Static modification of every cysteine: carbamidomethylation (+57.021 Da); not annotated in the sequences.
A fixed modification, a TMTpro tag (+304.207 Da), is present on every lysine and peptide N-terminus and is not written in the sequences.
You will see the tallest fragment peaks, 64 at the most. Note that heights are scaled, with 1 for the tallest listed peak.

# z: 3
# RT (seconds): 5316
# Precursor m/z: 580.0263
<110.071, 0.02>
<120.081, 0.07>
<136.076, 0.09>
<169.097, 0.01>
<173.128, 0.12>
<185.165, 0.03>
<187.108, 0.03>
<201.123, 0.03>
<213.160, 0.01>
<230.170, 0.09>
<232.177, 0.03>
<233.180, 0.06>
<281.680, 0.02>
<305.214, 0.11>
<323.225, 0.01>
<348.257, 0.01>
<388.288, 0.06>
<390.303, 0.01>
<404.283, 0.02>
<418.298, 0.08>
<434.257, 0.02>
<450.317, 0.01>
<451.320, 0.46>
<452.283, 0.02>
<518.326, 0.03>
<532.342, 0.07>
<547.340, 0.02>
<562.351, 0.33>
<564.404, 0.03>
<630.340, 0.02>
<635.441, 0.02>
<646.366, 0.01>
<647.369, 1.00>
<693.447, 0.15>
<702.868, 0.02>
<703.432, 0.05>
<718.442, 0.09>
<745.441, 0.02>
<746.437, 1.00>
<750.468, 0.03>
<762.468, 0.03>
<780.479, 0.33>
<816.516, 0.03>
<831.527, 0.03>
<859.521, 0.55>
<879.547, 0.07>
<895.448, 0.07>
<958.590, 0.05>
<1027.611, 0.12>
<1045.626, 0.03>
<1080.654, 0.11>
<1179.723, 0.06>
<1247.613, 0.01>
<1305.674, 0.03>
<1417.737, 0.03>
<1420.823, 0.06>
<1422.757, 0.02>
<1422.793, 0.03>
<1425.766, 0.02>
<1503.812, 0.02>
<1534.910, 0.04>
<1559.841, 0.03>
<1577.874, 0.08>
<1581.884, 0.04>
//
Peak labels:
- 169.097: int VS-H2O
- 173.128: int SL-CO
- 185.165: int VL-CO
- 187.108: int VS
- 201.123: int SL
- 213.160: int VL
- 281.680: y2-H2O++
- 305.214: whole tag
- 390.303: a1
- 418.298: b1
- 451.320: y1
- 532.342: b2
- 562.351: y2-H2O
- 630.340: b3-NH3
- 647.369: b3
- 693.447: y3
- 718.442: a4
- 746.437: b4
- 762.468: y4-H2O
- 780.479: y4
- 831.527: a5
- 859.521: b5
- 879.547: y5
- 958.590: b6
- 1027.611: b7-H2O
- 1045.626: b7
Leading candidate: LNDVLVSLEK (0.99)
Mods: only the fixed ones
Matched intensity: 77%
Bond coverage: 8 of 9
Source protein: Myc box-dependent-interacting protein 1 (Bin1, O08839)
Precursor neutral mass: 1737.057 Da
Termini: one end was not made by the enzyme
Stretches of unproven order: L8-E9

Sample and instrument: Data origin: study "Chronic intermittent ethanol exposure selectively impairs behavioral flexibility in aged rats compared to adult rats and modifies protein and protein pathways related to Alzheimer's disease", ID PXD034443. The sample was sourced from Rattus norvegicus. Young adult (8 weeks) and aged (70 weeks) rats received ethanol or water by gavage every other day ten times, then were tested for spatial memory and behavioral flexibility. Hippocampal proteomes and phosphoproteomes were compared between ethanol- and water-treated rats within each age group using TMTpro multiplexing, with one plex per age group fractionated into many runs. Sample conditions: material: hippocampus; time: aged (70 weeks old at start); tmt mix: ethanol gavage and water gavage rats; fraction: 9. The proteins were cleaved with trypsin. Mass spectrometer: Q Exactive HF.